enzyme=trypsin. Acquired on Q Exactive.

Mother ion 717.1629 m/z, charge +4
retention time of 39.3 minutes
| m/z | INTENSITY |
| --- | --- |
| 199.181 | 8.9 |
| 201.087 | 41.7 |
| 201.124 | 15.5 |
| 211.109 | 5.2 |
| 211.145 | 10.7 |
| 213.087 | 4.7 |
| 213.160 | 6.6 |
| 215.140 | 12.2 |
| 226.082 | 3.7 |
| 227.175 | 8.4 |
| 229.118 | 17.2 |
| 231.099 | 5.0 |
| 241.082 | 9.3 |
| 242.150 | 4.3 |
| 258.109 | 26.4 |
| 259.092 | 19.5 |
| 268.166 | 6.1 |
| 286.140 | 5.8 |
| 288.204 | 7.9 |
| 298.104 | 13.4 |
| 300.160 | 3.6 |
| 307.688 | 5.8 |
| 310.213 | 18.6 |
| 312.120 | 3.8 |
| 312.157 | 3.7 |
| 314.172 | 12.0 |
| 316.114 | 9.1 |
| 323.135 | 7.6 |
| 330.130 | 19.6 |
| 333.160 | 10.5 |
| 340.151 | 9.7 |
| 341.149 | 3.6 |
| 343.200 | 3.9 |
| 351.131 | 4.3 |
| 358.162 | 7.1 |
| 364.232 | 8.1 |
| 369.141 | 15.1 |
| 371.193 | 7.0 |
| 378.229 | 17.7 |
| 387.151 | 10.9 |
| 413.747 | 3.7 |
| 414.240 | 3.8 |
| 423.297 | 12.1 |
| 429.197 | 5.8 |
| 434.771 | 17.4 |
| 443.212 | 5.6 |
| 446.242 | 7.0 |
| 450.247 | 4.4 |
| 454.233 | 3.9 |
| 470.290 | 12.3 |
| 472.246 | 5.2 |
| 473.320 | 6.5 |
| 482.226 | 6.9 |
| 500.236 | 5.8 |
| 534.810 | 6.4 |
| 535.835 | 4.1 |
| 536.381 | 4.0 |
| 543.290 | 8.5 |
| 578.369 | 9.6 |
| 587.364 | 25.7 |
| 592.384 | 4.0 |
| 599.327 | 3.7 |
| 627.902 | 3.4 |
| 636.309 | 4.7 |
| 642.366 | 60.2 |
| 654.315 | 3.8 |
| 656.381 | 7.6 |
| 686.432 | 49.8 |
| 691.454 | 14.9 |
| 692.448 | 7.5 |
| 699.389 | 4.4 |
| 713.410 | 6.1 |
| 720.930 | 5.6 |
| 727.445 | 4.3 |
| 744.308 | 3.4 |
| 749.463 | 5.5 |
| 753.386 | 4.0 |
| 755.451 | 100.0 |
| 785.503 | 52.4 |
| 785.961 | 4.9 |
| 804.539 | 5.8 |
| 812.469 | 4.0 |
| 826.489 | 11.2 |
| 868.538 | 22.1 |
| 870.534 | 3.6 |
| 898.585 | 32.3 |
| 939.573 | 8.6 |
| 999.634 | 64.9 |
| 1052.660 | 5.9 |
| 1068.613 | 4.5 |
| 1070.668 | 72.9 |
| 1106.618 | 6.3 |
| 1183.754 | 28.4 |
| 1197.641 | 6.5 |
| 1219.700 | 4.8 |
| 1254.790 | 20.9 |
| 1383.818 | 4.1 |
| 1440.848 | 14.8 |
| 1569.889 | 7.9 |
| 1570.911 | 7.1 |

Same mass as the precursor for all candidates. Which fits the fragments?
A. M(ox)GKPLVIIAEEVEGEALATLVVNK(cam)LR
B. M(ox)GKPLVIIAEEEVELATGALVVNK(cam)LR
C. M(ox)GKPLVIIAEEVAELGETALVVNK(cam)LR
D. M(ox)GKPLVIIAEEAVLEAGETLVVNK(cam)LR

M(ox)GKPLVIIAEEVEGEALATLVVNK(cam)LR, listed as A. Tally of matched b and y ions: 28 for A, 21 for B, 22 for C and 20 for D.

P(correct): 0.90
Assigned peaks: 755.451 [b7], 1070.668 [y9], 999.634 [y8], 642.366 [b6], 785.503 [y6], 686.432 [y5], 201.087 [internal AE], 898.585 [y7], 1183.754 [y10], 258.109 [internal GEA], 587.364 [y4], 868.538 [b8], 1254.790 [y11], 330.130 [internal AEE], 259.092 [internal EE], 310.213 [internal PLV], 378.229 [b7 2+], 434.771 [b8 2+], 229.118 [internal EV], 201.124 [internal EV-CO], 691.454 [b7-CH4SO], 1440.848 [y13], 298.104 [internal EGE-H2O], 470.290 [b9 2+], 215.140 [internal TL], 423.297 [internal PLVI], 314.172 [internal IAE], 387.151 [internal EGEA], 211.145 [internal PL], 333.160 [b3], 340.151 [internal EEV-H2O], 578.369 [b6-CH4SO], 241.082 [internal EE-H2O], 316.114 [internal EGE], 199.181 [internal II-CO], 939.573 [b9], 543.290 [b5], 227.175 [internal II], 1569.889 [y14], 288.204 [y2], 358.162 [internal EEV], 371.193 [internal GEAL], 213.160 [internal LV], 473.320 [y3], 534.810 [b10 2+], 1052.660 [y9-H2O], 429.197 [internal AEEV], 286.140 [internal VEG], 804.539 [b8-CH4SO], 443.212 [internal IAEE], 720.930 [y13 2+], 211.109 [internal EV-H2O], 231.099 [internal EE-CO], 1068.613 [b10], 535.835 [y9 2+], 592.384 [y10 2+], 536.381 [internal PLVII], 312.120 [internal AEE-H2O], 599.327 [b11 2+], 627.902 [y11 2+]